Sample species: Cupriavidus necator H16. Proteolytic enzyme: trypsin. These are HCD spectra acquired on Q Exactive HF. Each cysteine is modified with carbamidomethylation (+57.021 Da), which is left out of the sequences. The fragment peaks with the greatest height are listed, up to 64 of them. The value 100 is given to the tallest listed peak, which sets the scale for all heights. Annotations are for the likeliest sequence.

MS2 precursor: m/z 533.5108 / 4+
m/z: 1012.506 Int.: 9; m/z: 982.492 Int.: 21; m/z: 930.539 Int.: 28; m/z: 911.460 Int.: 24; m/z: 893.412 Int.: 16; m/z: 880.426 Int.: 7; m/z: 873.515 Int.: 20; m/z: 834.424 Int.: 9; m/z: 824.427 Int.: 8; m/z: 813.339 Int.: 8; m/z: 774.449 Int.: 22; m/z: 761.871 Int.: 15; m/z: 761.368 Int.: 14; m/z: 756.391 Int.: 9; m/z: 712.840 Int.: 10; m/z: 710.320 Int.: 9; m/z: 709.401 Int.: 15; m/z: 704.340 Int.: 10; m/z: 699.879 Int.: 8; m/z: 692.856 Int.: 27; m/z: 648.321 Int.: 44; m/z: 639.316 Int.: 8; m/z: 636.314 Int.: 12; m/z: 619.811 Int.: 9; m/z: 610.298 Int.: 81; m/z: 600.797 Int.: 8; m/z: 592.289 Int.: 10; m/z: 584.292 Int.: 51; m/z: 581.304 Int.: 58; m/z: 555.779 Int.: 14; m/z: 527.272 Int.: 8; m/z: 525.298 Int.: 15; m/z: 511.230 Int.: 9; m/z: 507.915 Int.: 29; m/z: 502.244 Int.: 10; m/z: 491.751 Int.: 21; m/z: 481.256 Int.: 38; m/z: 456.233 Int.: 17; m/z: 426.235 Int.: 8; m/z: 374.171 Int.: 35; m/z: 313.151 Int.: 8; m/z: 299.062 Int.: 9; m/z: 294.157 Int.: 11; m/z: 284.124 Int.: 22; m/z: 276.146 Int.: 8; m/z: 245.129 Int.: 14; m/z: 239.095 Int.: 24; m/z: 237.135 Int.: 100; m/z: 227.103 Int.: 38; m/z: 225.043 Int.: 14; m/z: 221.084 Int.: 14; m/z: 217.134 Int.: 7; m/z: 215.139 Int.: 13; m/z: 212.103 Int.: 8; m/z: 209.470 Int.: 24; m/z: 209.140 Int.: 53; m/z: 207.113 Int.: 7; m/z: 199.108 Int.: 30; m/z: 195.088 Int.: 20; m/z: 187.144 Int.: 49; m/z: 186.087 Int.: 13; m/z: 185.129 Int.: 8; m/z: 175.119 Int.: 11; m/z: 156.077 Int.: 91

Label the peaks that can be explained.
y1+ +H 156.08, y6+ 581.30, y7+ +K 709.40, y8+ +D 824.43, y9+ +S 911.46, y9++ 456.23, y10+ +A 982.49, y10++ 491.75, y11++ +A 527.27, y12++ +G 555.78, y13++ +G 584.29, y14++ +A 619.81, y15++ +G 648.32, y16++ +E 712.84, y17++ +P 761.37, y17+++ 507.92, b2+ +HV 237.14, b4+ +PF 481.26, b5+ +E 610.30, b8+ +PEG 893.41, y15-H2O++ 639.32, b5-H2O+ 592.29, a2+ 209.14, int. GAG 186.09, int. TI-CO 187.14, int. EP-CO 199.11, int. PGG 212.10, int. TI 215.14, int. PF-CO 217.13, int. EP 227.10, int. PF 245.13, int. PEG 284.12, int. PGGT 313.15, int. PFE 374.17, int. PGGTI 426.24, y17++ 13C 761.87

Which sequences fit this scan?
#1 HVPFEPEGAGGAASDKPGGTIH 99%

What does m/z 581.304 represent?
That's y6+ at m/z 581.304, in other words the last 6 residues (PGGTIH), charge 1+.

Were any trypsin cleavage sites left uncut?
Missed cleavages: none.

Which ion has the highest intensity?
The signal at m/z 237.135 is annotated b2+: the first 2 residues (HV), charge 1+.